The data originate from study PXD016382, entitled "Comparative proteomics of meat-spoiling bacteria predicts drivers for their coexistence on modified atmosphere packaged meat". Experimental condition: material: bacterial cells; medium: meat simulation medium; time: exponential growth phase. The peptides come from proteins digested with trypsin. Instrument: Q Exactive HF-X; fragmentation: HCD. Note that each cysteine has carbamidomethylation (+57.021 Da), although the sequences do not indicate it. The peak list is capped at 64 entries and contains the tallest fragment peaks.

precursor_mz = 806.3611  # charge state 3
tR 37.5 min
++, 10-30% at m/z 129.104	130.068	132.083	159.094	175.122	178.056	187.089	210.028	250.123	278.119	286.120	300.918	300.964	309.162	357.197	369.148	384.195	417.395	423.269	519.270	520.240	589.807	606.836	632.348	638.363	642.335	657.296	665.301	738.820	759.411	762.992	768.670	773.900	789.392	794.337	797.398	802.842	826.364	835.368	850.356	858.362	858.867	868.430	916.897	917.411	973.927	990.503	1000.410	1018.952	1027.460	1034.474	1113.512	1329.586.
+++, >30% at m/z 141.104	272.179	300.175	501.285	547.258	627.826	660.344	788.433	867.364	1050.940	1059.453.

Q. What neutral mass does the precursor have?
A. Computed: 2416.061 Da. Method: (m/z − 1.00728) × 3.

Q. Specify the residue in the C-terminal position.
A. Arginine [R].

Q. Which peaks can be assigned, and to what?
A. y1 +R = 175.122 | y4 +CNA = 520.240 | y5 +H = 657.296 | y8 +NND = 1000.410 | y9 +I = 1113.512 | y11 +SE = 1329.586 | y11²⁺ = 665.301 | y12²⁺ +M[Oxidation] = 738.820 | y13²⁺ +Q = 802.842 | y14²⁺ +E = 867.364 | y15²⁺ +V = 916.897 | y16²⁺ +N = 973.927 | y18²⁺ +GN = 1059.453 | y19³⁺ +W = 768.670 | b2 +LW = 300.175 | b3 +G = 357.197 | y13-NH3²⁺ = 794.337 | y14-CH4SO²⁺ = 835.368 | y14-H2O²⁺ = 858.362 | y18-CH4SO²⁺ = 1027.460 | y18-NH3²⁺ = 1050.940 | a2 = 272.179 | int(GNN) = 286.120 | imm W = 159.094 | y14-H2O²⁺ iso1 = 858.867

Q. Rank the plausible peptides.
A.
- LWGNNVEQM[Oxidation]SEINNDHCNAR (high, 99%)